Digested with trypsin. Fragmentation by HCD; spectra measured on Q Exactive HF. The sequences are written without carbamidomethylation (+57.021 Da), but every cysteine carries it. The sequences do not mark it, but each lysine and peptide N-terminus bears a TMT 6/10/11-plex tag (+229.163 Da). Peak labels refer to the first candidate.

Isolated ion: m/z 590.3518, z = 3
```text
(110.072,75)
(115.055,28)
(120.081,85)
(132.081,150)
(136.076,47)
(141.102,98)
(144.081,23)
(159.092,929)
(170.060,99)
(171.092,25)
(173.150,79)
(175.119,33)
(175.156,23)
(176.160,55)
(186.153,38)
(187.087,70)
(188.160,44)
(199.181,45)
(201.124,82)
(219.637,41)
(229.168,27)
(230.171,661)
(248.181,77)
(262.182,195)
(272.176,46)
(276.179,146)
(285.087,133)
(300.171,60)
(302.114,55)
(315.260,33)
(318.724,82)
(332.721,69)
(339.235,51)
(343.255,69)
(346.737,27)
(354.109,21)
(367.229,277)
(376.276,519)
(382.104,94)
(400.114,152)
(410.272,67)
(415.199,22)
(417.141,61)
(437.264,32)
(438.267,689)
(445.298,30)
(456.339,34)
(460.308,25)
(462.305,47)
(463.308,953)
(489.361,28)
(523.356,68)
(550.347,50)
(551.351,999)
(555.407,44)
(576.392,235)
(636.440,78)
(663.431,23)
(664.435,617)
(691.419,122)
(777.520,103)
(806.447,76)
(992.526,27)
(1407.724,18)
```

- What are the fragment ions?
  376.276 y1 +K
463.308 y2 +S
576.392 y3 +L
691.419 y4 +D
806.447 y5 +D
992.526 y6 +W
367.229 b1 +H
438.267 b2 +A
219.637 b2++
551.351 b3 +L
276.179 b3++
664.435 b4 +I
332.721 b4++
777.520 b5 +I
445.298 y2-H2O
339.235 a1
410.272 a2
523.356 a3
636.440 a4
201.124 int LS
272.176 int IW-CO
300.171 int IW
302.114 int WD
415.199 int IWD
417.141 int WDD
110.072 H immonium
159.092 W immonium
230.171 intact tag

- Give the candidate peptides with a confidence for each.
  HALIIWDDLSK
Certainty: near certain

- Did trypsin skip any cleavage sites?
  Missed cleavages: none.

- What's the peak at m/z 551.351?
  Ion b3 is the peak at m/z 551.351: the first 3 residues (HAL), charge 1+.

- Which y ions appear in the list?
  y1, y2, y3, y4, y5 and y6.

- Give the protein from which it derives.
  ATP synthase subunit alpha (EMIHUDRAFT_433142, R1D3D2), residues 297 to 307; it is shared, with other genes numbering 1.